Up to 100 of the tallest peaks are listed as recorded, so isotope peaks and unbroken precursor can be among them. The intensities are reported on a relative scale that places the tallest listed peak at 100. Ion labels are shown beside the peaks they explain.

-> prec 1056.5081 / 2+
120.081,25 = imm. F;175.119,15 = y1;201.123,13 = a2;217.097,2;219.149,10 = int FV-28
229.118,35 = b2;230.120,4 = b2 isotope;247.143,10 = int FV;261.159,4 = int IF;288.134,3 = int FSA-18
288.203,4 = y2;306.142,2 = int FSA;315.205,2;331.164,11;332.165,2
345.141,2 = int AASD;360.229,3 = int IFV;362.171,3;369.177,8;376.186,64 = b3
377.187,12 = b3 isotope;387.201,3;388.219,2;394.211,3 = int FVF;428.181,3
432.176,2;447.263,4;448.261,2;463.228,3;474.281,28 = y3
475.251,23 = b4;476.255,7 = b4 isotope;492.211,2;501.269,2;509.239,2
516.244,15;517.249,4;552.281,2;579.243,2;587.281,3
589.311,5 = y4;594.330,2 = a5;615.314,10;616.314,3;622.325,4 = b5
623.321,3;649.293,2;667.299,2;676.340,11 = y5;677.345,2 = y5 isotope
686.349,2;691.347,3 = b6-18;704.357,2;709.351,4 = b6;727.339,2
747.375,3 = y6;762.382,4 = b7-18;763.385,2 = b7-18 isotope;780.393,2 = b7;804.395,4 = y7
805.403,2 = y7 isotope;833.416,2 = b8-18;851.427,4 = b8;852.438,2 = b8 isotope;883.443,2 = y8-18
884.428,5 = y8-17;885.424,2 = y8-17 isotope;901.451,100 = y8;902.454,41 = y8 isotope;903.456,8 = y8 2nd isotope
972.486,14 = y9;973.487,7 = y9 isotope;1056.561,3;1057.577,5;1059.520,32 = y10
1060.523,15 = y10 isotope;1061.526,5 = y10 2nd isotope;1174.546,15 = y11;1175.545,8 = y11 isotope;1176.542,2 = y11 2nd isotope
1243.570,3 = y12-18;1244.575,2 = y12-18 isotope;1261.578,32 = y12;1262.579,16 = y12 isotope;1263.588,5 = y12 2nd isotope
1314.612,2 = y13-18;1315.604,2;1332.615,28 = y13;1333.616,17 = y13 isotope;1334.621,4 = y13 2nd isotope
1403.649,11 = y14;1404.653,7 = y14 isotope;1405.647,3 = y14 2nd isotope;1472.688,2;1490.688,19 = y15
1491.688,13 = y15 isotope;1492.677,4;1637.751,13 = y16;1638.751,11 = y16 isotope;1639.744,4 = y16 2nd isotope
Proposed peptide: DIFVFSAASDSAPGASDWIR - 99%
Modified residues: none | Theoretical neutral mass: 2110.9960 Da | Precursor mass error: +2.7 ppm | Bonds covered: 18 of 19 | Precursor neutral mass: 2111.002 Da | Stretches of unproven order: D1-I2

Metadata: Cleaved with trypsin. Instrument used: Q Exactive. Fragmentation used: HCD.